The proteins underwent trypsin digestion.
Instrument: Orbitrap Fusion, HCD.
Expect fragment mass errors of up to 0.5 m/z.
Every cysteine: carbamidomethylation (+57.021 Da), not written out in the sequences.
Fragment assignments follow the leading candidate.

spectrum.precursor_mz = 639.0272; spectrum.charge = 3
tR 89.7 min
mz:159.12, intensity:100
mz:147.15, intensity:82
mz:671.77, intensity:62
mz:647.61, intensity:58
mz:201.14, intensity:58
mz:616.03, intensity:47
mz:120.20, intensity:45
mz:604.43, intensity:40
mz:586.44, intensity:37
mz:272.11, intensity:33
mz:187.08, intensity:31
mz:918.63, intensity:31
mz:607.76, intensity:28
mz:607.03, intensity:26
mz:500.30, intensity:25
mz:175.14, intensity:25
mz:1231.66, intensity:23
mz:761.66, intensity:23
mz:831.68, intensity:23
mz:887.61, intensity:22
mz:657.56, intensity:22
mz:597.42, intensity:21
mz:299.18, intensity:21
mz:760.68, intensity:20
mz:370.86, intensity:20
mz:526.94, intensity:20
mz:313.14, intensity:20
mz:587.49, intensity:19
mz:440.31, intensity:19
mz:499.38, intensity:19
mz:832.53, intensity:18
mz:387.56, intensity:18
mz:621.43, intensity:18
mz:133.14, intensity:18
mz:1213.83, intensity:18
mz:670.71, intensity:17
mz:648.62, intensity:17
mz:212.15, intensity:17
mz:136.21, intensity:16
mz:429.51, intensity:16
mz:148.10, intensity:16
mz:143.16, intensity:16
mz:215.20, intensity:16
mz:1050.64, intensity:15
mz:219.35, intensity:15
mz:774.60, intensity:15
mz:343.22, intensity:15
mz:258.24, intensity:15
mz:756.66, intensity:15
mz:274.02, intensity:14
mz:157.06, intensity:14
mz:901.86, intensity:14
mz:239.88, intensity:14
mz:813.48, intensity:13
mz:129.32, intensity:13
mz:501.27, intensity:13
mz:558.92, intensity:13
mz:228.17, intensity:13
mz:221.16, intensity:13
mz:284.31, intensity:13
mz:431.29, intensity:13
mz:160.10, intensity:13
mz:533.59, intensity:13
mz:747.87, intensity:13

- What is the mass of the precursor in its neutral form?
  The m/z less the proton mass (1.00728), all multiplied by 3, is 1914.060 Da.

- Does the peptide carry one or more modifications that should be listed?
  Modifications to report: none.

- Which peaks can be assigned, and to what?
  175.14	y1
274.02	y2
500.30	y4
647.61	y5
760.68	y6
831.68	y7
918.63	y8
616.03	y11^2
187.08	b2
258.24	b3
499.38	b10^2
157.06	y1-H2O
159.12	a2
120.20	imm. F
648.62	y5+i

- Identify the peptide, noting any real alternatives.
  SVAEAVQPNTSALFILVR
Conf.: 99%

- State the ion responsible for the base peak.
  m/z 159.12, ion a2, the first 2 residues (SV), charge 1+, minus CO.

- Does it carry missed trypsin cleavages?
  No missed cleavages.

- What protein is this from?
  Membrane protein of uknown function UCP014873 (TK0001_4944, A0A2N9AW09), residues 121 to 138 (not unique: other genes encoding it, 2).

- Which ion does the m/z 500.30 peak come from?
  m/z 500.30 is labelled y4, which refers to the last 4 residues (ILVR), charge 1+.